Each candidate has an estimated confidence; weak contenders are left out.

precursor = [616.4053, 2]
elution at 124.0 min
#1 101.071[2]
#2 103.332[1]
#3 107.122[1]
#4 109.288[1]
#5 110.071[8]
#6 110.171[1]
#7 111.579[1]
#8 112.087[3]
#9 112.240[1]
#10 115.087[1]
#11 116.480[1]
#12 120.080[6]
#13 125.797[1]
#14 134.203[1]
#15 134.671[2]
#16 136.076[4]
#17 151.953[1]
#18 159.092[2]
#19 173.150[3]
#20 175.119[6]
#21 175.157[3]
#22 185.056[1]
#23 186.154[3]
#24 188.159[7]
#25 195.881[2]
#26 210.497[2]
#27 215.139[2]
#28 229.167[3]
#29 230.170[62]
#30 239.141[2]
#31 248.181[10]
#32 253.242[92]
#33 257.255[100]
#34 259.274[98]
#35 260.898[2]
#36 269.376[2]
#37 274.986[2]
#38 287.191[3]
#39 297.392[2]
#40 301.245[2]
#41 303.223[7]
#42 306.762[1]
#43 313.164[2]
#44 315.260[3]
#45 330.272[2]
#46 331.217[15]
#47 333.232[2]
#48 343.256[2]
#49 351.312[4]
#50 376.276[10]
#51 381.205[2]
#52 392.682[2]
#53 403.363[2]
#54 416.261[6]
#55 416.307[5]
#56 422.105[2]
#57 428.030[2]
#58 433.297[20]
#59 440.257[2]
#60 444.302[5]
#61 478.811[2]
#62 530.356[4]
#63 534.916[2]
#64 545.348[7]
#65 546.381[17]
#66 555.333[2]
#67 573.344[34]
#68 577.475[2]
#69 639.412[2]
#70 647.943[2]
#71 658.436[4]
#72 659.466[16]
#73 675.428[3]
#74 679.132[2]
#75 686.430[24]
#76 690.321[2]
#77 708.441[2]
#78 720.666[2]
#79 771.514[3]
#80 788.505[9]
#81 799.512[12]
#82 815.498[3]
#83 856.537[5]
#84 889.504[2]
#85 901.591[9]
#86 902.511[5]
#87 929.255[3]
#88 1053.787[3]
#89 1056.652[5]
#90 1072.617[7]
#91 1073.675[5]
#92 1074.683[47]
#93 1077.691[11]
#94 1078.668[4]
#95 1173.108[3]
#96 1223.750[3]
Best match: (tmt)-TIELIGK(tmt) [95%]
Modified residues: a TMT 6/10/11-plex tag on the N-terminus and a TMT 6/10/11-plex tag on K7 | Calculated mass: 1230.7953 Da | Intensity explained: 33% | Cleavages seen: 6 of 6 | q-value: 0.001 | Residues whose order the peaks leave open: none
Ion assignments: 376.276: y1 +K(tmt); 433.297: y2 +G; 546.381: y3 +I; 659.466: y4 +L; 788.505: y5 +E; 901.591: y6 +I; 331.217: b1 +(tmt)-T; 444.302: b2 +I; 573.344: b3 +E; 686.430: b4 +L; 799.512: b5 +I; 856.537: b6 +G; 555.333: b3-H2O; 303.223: a1; 416.307: a2; 545.348: a3; 658.436: a4; 771.514: a5; 230.170: cleaved tag

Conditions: Taxonomy: Mytilus galloprovincialis. Cleavage enzyme: trypsin. Acquired on LTQ Orbitrap Elite.